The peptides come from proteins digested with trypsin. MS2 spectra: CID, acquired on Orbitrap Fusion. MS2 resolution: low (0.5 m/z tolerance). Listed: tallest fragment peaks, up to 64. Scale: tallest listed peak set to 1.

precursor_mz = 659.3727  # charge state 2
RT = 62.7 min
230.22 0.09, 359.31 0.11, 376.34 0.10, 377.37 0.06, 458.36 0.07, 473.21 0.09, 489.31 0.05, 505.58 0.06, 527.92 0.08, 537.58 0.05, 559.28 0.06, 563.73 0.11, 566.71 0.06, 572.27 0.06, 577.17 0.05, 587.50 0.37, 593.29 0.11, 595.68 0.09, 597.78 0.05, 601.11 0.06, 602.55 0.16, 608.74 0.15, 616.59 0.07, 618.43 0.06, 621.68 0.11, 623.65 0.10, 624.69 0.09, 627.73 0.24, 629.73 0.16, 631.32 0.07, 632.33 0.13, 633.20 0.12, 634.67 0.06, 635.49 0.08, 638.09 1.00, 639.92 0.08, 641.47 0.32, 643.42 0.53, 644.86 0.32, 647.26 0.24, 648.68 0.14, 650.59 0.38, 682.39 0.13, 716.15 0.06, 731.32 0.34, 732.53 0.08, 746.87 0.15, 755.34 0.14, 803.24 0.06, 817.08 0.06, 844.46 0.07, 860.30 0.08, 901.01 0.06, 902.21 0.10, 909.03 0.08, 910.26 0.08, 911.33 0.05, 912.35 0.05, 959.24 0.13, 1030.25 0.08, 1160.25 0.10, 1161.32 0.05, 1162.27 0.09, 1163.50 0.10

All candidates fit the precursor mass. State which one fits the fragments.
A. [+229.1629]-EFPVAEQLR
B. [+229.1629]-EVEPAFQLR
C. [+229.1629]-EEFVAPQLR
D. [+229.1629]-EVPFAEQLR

Answer: B
Count the b and y ions that match: 5 for A, 11 for B, 5 for C and 7 for D.

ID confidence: confident
Assignments: 731.32 is y(6) | 860.30 is y(7) | 359.31 is b(1) | 458.36 is b(2) | 587.50 is b(3) | 755.34 is b(5) | 559.28 is a(3) | 650.59 is parent-18(2+)